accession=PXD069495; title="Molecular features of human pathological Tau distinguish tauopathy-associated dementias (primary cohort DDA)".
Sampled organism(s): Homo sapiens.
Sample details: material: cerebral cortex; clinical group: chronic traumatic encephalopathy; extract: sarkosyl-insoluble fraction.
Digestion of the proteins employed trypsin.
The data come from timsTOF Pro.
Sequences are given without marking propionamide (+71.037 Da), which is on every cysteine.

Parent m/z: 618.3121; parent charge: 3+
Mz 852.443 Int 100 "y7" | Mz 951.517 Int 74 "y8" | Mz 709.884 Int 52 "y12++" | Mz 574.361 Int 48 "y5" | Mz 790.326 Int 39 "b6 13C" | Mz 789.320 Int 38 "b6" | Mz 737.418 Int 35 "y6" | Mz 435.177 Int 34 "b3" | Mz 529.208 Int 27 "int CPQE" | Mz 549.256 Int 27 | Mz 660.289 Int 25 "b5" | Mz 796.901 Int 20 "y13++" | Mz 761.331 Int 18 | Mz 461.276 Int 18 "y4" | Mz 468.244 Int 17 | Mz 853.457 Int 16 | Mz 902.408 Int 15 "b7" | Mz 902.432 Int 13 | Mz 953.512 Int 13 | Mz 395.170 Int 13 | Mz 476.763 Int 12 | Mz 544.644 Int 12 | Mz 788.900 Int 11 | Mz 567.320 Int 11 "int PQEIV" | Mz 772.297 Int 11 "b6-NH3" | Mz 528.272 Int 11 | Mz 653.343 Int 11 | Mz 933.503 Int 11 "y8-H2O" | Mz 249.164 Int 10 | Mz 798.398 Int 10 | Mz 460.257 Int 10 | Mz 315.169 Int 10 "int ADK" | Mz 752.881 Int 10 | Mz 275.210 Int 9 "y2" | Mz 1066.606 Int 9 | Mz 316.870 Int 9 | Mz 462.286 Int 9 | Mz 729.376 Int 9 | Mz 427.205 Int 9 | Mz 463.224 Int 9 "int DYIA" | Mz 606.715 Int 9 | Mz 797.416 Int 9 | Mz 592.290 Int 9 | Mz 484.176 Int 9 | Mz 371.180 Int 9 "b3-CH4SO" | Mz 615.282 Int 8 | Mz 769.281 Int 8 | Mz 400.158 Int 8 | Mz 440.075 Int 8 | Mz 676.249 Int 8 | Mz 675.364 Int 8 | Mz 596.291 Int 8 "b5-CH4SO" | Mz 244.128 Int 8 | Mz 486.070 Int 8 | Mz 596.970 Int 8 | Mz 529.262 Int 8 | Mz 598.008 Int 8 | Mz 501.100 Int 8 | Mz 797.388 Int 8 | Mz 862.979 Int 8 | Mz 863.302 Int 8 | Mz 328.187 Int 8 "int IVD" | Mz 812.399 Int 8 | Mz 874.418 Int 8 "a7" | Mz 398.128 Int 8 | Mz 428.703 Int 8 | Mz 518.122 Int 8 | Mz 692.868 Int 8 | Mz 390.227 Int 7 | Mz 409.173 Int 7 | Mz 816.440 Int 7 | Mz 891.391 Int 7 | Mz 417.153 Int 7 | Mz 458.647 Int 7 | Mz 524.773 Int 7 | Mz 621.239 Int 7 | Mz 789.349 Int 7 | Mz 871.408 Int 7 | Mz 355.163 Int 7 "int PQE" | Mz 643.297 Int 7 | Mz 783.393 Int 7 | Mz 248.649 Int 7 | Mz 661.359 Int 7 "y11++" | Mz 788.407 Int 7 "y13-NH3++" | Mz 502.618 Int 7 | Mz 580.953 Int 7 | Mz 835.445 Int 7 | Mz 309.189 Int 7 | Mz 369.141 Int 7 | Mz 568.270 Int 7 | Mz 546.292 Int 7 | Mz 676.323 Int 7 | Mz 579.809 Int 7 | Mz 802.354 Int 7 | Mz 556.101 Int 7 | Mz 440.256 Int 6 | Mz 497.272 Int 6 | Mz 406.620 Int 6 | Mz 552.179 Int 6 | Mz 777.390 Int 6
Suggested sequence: LM[Oxidation]CPQEIVDYIADKK - very strong
Modifications: oxidation on M2; Calculated monoisotopic mass: 1851.9111 Da; Matched intensity: 49%; Cleavages seen: 11 of 14; From protein: Acyl carrier protein, mitochondrial (NDUFAB1, O14561); Protein positions: 138-152; Species: Homo sapiens; Order not shown by the fragments: L1-M2, A12-D13